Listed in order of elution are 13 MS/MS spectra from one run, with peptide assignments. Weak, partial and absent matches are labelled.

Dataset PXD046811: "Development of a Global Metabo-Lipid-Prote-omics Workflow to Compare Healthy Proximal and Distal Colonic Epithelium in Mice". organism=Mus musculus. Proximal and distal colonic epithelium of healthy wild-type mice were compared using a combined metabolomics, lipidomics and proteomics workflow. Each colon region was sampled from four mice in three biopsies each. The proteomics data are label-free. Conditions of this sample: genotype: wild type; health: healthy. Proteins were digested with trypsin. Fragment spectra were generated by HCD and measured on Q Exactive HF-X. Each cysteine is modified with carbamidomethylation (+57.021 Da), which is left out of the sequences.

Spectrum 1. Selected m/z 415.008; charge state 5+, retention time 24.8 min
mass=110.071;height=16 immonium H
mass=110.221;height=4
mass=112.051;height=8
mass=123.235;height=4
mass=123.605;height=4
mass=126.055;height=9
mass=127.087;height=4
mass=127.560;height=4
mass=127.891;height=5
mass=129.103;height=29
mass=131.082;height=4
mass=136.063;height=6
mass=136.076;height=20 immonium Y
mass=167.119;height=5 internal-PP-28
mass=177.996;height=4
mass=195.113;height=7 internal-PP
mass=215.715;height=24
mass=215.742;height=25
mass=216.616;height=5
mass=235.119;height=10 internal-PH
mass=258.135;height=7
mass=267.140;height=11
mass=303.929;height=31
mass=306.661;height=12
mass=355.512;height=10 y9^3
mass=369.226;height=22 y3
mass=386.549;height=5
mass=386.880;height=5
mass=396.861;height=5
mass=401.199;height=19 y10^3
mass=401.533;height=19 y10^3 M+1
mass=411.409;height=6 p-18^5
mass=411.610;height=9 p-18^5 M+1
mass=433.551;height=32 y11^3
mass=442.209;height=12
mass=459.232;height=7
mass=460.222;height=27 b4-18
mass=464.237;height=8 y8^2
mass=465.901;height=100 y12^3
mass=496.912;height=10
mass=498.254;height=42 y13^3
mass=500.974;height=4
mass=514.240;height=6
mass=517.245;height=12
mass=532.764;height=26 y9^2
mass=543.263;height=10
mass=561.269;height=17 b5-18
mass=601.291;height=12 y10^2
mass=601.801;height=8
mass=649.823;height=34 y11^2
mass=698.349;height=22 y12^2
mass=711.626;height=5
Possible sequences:
1) EGKYTPPPHHSGREEPRP: 90%
Protein: NADH dehydrogenase [ubiquinone] iron-sulfur protein 5 (Ndufs5, Q99LY9)
Residues the ladder does not order: E1-T5, S11-E15, P16-P18

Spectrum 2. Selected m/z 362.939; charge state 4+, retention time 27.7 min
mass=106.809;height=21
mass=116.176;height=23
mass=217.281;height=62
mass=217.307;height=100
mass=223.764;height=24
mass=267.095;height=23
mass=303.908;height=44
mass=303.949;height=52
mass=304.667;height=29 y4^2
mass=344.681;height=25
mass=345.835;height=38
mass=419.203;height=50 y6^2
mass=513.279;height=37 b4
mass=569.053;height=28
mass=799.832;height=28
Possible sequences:
1) LRQDVNDYNRR: 90%
Protein: E3 ubiquitin-protein ligase RNF170 (Rnf170, Q8CBG9)
Residues the ladder does not order: L1-D4, N6-D7, Y8-R11

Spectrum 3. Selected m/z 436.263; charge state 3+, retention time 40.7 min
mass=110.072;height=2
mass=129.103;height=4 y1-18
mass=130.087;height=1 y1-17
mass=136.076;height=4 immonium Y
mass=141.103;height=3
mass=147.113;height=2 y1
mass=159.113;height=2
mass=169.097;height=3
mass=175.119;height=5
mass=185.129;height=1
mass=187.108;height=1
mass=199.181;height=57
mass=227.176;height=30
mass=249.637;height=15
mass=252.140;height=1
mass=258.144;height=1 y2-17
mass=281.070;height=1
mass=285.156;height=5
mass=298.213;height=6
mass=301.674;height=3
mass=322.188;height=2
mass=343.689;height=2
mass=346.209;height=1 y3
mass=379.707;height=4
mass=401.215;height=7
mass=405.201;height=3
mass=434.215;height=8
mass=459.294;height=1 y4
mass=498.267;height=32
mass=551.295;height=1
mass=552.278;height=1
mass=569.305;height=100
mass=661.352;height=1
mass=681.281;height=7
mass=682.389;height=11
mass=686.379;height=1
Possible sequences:
1) YKKVESLIAQK: 90%
Protein: Laminin subunit beta-1 (Lamb1, P02469)
Residues the ladder does not order: Y1-L7, A9-Q10

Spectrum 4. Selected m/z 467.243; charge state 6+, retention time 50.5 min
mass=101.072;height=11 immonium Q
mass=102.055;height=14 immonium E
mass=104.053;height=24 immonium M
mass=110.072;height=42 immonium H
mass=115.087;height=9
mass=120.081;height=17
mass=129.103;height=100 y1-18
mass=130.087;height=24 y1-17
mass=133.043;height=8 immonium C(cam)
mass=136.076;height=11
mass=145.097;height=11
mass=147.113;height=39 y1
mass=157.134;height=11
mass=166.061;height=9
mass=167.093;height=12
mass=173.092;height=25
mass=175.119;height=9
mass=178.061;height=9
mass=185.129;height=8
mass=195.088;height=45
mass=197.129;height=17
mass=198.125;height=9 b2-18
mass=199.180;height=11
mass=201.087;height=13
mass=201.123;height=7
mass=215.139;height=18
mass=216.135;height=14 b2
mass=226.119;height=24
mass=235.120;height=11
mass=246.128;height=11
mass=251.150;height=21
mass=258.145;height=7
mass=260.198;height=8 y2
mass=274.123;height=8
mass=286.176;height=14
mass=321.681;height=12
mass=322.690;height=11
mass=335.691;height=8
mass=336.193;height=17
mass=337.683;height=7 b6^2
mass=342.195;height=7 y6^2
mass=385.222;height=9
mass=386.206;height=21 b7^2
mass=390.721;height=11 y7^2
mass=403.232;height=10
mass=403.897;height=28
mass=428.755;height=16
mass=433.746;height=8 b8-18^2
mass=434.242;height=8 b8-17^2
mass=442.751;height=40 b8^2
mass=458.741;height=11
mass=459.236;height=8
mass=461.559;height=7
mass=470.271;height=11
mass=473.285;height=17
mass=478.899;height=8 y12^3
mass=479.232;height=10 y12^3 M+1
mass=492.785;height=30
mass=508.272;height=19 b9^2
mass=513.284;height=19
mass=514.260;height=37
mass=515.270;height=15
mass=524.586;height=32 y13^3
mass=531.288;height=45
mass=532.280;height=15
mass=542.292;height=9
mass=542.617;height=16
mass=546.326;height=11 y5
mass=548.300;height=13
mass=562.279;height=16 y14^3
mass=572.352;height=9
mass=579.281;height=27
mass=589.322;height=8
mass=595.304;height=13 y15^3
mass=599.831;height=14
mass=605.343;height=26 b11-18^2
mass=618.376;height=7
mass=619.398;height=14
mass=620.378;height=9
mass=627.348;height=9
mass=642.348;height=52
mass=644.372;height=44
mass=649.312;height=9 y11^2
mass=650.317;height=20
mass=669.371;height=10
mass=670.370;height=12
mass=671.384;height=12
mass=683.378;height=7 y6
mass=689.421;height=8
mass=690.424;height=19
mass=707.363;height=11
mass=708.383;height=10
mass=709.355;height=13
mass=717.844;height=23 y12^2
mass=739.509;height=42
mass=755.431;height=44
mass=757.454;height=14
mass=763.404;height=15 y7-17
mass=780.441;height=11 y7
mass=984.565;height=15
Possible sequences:
1) SKTSNRPLMVIHHLDECPHSQALK: 99%
Protein: Anterior gradient protein 2 homolog (Agr2, O88312)
Residues the ladder does not order: S1-K2, T3-R6, L14-C17, S20-A22

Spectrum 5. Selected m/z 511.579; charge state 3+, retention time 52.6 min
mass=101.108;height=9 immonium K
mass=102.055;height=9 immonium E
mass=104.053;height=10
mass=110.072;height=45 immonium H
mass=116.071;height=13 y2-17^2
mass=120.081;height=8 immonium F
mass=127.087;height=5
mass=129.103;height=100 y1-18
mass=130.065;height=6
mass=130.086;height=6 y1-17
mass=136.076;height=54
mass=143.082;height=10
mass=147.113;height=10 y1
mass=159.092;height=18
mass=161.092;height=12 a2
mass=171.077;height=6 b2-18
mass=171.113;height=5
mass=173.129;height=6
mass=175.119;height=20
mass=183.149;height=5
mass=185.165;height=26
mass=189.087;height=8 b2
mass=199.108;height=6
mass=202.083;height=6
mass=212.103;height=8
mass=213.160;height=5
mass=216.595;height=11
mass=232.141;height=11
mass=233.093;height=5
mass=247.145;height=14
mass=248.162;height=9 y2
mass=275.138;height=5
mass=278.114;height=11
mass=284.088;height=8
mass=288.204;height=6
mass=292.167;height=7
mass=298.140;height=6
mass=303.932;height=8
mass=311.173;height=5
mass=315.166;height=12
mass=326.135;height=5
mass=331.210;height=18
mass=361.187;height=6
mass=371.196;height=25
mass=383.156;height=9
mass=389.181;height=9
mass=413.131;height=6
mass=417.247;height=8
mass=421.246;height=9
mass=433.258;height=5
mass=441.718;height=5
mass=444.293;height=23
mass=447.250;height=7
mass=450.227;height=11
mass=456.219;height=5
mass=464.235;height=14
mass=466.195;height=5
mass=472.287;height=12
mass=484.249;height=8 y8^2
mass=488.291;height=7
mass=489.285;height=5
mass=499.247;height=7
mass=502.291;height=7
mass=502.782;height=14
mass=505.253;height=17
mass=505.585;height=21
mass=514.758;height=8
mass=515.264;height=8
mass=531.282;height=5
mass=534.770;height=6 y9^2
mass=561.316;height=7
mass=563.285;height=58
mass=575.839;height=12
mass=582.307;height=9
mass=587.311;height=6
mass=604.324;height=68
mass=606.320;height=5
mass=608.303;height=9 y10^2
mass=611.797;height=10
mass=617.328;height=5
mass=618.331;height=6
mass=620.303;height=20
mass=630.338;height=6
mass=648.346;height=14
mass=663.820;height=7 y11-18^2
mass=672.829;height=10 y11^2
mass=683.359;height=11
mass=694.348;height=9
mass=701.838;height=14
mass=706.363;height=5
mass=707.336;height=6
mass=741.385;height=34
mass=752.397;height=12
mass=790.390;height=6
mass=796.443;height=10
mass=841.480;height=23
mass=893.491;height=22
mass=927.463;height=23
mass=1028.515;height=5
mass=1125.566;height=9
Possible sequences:
1) STEFTHENPLETK: 90%
Protein: Potassium-transporting ATPase alpha chain 2 (Atp12a, Q9Z1W8)
Residues the ladder does not order: S1-T2, H6-E11
Another precursor seems to contribute: KYNPTWHCIVGR (3+, m/z 510.93): 175.12 = y1, 232.14 = y2, 292.17 = b2, 331.21 = y3, 444.29 = y4, 604.32 = y5, 741.39 = y6, 790.39 = b6, 927.46 = y7, 1028.52 = y8, 1125.57 = y9

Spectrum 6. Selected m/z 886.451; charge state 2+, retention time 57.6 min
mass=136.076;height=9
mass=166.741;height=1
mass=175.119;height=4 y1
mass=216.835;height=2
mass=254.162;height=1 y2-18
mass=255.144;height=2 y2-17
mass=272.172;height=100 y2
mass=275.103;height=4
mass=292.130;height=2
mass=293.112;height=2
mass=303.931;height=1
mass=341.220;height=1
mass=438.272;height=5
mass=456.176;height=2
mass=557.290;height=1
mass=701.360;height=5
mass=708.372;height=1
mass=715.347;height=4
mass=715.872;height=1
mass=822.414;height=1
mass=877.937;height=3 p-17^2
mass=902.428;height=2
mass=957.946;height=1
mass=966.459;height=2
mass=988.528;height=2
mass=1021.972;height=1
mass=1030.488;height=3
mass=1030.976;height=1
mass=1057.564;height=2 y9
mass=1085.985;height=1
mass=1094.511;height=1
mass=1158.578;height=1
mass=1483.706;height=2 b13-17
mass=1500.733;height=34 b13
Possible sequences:
1) NIDRTDLQTITNDPR: 60%
2) something else: 40%

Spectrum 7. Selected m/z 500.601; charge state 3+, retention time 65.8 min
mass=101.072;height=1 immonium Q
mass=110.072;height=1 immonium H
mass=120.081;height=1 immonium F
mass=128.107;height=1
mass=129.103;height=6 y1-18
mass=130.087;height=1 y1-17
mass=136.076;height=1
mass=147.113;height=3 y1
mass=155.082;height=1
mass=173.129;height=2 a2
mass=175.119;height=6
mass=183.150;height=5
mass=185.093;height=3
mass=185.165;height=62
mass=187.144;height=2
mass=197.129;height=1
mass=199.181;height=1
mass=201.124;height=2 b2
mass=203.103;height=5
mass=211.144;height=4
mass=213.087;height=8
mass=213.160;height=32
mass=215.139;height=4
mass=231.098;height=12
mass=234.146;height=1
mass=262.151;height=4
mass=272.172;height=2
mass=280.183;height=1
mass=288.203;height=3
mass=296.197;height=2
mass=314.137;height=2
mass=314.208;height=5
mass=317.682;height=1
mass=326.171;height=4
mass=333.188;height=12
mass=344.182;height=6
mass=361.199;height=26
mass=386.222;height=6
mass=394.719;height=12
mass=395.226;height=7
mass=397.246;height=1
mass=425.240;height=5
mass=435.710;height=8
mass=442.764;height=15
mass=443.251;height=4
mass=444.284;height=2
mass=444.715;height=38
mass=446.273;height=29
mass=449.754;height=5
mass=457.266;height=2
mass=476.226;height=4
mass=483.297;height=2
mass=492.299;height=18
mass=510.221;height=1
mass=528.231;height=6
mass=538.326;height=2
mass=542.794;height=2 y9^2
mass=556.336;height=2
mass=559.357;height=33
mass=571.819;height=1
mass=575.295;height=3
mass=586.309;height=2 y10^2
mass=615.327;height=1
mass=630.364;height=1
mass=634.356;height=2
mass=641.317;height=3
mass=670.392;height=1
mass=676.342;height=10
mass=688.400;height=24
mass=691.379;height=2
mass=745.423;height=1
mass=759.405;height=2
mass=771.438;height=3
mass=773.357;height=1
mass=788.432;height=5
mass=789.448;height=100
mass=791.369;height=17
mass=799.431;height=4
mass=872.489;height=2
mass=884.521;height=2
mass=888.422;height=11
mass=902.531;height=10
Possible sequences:
1) VTQSPSFHLDQLK: 90%
Protein: Myosin XVB (Myo15b, I7HPW8)
Residues the ladder does not order: V1-T2, P5-L12
Another precursor seems to contribute: VLTEIIASR (2+, m/z 501.30): 175.12 = y1, 213.16 = b2, 262.15 = y2, 314.21 = b3, 333.19 = y3, 443.25 = b4, 446.27 = y4, 556.34 = b5, 559.36 = y5, 688.40 = y6, 789.45 = y7, 902.53 = y8

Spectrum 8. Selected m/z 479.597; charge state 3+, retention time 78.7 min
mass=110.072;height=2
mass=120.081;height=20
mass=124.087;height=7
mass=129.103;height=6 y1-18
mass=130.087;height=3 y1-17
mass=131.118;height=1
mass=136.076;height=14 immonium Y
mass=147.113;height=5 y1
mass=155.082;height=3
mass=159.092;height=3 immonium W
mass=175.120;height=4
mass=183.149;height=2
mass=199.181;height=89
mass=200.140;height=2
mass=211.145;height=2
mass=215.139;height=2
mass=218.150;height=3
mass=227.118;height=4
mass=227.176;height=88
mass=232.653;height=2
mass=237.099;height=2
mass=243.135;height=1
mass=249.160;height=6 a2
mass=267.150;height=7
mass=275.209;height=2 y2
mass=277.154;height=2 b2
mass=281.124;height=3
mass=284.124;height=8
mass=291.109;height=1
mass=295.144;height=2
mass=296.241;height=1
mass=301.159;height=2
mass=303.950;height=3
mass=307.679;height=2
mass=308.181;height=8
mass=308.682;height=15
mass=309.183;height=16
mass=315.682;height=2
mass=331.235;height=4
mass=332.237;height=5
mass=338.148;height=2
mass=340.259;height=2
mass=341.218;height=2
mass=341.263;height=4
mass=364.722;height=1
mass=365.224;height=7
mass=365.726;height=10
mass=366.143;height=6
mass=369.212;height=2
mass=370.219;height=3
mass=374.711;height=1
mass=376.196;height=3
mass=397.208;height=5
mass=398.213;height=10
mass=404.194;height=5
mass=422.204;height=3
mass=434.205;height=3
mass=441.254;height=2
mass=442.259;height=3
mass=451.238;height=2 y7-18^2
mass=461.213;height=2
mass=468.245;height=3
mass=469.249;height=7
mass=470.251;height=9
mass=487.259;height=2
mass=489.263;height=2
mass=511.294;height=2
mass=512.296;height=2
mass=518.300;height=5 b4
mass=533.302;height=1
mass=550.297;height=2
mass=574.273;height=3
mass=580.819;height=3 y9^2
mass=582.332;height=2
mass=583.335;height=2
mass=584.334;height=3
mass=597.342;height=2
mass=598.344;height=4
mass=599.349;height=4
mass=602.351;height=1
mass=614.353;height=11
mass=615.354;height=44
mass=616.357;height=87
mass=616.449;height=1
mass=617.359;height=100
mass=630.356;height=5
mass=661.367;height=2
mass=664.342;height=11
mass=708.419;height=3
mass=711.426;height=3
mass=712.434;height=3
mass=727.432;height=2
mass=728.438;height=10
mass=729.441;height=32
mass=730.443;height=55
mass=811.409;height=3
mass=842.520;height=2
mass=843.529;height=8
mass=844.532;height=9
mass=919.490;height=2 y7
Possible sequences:
1) YLLQDTWLEKK: 90%
Protein: ERO1-like protein alpha (Ero1a, Q8R180)
Residues the ladder does not order: Y1-L2, L3-Q4, D5-E9

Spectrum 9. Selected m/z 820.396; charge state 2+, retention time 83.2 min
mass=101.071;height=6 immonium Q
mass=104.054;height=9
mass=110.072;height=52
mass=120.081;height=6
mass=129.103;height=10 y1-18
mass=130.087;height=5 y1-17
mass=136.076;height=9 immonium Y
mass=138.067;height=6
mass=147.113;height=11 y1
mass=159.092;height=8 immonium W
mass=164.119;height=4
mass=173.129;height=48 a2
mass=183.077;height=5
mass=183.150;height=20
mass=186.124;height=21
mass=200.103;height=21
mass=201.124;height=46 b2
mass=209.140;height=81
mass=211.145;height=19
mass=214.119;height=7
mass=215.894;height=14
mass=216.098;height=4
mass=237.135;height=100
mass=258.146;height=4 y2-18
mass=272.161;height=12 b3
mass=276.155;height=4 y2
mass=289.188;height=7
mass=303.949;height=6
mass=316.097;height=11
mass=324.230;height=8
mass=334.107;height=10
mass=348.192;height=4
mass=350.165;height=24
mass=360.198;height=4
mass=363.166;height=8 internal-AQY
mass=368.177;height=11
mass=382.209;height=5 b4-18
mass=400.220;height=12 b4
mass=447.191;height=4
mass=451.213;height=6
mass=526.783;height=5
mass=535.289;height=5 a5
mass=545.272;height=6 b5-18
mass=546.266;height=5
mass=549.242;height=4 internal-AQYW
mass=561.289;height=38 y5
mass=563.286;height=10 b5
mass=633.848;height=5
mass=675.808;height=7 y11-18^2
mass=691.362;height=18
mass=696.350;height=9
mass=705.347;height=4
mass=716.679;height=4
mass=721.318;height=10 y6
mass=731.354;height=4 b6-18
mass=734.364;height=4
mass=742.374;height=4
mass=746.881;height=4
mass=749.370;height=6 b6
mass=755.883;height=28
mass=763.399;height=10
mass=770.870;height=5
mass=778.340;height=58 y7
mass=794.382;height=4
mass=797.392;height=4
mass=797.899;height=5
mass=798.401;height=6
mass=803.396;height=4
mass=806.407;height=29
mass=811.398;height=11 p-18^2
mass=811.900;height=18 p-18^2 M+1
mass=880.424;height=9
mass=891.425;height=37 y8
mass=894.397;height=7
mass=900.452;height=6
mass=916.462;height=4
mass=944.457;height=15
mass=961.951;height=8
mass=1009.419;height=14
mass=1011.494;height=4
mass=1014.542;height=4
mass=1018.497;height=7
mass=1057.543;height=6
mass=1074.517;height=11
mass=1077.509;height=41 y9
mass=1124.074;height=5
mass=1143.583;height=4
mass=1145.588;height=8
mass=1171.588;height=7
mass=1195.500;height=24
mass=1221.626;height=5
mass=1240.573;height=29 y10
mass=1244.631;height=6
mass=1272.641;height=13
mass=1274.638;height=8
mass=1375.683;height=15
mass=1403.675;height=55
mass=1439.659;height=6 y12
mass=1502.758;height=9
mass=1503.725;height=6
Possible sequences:
1) SIAQYWLGCPTSEK: 99%
Protein: Vitronectin (Vtn, P29788)
Residues the ladder does not order: S1-I2, P10-S12

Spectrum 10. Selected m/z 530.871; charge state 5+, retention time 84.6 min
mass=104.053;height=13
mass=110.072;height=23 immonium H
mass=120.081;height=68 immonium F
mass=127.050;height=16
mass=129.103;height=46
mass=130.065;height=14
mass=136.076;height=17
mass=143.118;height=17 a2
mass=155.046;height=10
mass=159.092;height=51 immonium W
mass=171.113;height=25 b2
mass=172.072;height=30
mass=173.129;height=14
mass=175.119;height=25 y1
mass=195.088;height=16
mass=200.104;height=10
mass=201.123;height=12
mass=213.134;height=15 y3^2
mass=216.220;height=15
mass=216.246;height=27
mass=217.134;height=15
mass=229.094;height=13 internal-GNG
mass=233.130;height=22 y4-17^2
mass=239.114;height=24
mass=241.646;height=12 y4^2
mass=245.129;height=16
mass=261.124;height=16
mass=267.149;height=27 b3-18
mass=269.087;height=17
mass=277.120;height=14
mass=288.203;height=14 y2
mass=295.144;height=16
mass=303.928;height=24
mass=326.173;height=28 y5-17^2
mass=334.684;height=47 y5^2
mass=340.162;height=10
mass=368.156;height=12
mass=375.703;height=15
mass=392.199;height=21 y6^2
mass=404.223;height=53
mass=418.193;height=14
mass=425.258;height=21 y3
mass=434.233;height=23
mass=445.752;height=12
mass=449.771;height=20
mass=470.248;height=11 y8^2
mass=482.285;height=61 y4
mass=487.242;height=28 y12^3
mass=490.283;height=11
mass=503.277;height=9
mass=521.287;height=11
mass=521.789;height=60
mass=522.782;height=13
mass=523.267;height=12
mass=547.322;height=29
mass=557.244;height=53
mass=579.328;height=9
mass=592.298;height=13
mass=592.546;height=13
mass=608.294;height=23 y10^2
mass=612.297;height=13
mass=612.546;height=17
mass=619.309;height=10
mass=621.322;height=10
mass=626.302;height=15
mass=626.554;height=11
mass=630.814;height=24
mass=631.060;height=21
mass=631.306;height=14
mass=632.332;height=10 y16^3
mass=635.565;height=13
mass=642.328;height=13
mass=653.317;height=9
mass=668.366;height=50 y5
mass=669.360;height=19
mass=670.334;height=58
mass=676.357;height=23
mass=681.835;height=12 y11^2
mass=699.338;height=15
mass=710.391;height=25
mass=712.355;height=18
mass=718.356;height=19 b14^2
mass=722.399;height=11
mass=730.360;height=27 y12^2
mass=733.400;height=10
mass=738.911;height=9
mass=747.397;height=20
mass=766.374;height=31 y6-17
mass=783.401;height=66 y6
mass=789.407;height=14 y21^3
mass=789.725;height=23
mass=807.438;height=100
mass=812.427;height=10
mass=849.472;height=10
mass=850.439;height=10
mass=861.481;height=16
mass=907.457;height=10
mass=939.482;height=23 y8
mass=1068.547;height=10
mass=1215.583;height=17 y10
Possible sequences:
1) IGNGGVEEIKGHPFFEGVDWGHIR: 99%
Protein: Serine/threonine-protein kinase 38-like (Stk38l, Q7TSE6)
Residues the ladder does not order: I1-G2, G4-E8, I9-H12, F15-E16, G17-V18

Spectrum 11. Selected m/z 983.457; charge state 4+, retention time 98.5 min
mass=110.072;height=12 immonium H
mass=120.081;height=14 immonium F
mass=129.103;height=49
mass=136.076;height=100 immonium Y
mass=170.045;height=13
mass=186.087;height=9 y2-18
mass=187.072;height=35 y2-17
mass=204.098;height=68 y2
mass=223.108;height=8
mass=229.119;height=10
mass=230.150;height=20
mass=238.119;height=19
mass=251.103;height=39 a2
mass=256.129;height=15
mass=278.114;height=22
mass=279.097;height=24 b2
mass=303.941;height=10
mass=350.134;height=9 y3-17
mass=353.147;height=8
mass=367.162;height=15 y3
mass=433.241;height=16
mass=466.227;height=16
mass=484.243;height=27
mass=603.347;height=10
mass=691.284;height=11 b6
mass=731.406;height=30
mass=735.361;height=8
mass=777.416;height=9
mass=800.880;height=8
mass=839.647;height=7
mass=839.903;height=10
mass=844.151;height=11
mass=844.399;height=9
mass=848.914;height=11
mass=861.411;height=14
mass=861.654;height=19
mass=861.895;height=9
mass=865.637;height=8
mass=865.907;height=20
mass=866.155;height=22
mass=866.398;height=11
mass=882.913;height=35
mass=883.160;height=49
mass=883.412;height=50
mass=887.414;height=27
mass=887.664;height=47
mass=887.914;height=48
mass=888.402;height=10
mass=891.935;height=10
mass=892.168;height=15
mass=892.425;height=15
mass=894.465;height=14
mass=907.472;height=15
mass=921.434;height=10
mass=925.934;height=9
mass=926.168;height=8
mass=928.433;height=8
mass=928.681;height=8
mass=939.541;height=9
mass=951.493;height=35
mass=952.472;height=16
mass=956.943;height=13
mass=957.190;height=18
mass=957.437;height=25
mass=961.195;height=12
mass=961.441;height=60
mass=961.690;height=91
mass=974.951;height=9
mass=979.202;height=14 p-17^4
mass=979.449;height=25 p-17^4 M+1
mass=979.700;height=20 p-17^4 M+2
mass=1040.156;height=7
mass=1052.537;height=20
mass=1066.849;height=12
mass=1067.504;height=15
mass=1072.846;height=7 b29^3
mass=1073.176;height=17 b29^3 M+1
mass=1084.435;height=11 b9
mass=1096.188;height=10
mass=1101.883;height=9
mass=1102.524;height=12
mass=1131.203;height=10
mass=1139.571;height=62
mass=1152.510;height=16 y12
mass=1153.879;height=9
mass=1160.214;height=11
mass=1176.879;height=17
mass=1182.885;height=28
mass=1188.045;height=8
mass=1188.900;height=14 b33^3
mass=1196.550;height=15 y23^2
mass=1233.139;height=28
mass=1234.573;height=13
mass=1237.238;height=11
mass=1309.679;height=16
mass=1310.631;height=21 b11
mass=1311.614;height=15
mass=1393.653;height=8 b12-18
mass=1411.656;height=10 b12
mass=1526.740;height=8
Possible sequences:
1) DYFGAHTYELLTKPGEFIHTNWTGHGGSVSSSSYNA: 90%
Protein: 6-phosphogluconate dehydrogenase, decarboxylating (Pgd, Q9DCD0)
Residues the ladder does not order: D1-Y2, F3-H6, T7-E9, P14-G24, H25-V29, N35-A36

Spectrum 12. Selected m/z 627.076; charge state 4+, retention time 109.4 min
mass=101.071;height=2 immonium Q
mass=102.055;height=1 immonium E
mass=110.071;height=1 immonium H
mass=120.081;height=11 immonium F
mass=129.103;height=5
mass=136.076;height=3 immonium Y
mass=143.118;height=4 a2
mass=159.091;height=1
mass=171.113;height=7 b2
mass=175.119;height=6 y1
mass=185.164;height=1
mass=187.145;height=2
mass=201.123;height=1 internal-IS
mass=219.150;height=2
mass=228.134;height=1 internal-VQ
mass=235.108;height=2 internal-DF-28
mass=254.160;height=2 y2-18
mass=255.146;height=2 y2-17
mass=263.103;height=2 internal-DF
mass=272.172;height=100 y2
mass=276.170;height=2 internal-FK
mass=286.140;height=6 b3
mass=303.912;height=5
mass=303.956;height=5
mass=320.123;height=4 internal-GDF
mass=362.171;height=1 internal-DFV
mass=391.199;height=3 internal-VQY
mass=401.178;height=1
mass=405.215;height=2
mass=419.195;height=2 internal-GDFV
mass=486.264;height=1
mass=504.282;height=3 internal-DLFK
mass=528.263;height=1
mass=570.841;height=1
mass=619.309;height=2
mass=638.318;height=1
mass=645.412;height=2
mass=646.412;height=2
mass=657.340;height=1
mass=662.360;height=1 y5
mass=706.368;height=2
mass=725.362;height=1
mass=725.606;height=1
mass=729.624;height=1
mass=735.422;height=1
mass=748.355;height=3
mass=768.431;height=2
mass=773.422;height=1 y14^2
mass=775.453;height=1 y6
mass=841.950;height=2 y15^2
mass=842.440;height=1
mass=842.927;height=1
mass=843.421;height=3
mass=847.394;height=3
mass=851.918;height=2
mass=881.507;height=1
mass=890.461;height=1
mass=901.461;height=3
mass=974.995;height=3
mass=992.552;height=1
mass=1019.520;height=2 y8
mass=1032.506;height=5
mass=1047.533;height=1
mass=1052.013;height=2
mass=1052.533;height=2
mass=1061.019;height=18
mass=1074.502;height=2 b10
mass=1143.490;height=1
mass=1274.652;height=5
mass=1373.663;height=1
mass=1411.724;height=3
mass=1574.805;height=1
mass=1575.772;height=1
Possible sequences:
1) IGDFVQYHGGISLVEDLFKDPR: 99%
Protein: Histidine--tRNA ligase, mitochondrial (Hars2, Q99KK9)
Residues the ladder does not order: I1-G2, F4-Y7, I11-V14, E15-D16, F18-D20

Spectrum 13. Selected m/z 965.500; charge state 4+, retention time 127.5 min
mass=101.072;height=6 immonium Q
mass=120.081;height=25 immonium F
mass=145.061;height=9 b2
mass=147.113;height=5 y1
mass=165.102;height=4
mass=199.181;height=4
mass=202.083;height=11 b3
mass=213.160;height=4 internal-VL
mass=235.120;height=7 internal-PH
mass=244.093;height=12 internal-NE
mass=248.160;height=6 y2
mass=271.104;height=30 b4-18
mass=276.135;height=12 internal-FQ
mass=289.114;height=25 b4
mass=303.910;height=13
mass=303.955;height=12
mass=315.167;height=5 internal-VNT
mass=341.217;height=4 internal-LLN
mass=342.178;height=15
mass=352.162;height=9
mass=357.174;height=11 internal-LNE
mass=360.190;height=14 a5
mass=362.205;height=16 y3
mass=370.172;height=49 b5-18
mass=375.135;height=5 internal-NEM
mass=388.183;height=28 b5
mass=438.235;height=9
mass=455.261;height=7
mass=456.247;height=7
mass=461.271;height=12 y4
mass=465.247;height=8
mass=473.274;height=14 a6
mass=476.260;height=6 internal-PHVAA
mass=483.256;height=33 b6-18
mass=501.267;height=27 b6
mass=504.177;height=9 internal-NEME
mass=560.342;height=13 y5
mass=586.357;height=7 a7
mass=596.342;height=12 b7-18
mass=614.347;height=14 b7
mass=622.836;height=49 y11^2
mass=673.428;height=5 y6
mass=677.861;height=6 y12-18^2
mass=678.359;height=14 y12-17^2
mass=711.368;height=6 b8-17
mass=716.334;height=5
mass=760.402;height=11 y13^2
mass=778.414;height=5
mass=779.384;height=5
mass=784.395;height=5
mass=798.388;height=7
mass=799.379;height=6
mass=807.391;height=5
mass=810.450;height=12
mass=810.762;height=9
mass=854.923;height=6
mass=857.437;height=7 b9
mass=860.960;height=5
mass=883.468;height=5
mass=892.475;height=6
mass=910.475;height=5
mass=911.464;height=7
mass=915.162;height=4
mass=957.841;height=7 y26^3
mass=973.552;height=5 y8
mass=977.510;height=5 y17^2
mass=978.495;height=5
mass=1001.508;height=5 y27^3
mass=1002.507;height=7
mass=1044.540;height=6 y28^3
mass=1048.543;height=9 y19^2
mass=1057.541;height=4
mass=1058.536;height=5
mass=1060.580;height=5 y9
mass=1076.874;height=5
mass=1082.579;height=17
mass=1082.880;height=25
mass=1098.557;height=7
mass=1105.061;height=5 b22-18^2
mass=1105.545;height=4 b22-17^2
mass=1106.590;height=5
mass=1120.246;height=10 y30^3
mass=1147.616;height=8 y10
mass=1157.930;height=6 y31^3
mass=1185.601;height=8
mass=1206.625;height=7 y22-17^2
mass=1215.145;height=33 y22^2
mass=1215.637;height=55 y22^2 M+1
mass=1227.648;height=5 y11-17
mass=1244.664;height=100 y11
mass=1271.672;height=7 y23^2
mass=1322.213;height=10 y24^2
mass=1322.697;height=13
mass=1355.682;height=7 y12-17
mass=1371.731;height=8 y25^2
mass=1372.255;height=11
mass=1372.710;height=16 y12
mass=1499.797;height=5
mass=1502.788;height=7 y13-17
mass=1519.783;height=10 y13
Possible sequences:
1) SGGSVLLNEMEVTLPHVAASFSIFQPSSYHIVVNTK: 99%
Protein: Mucin-2 (Muc2, Q80Z19)
Residues the ladder does not order: S1-G2, P15-V17, S20-I23, Y29-H30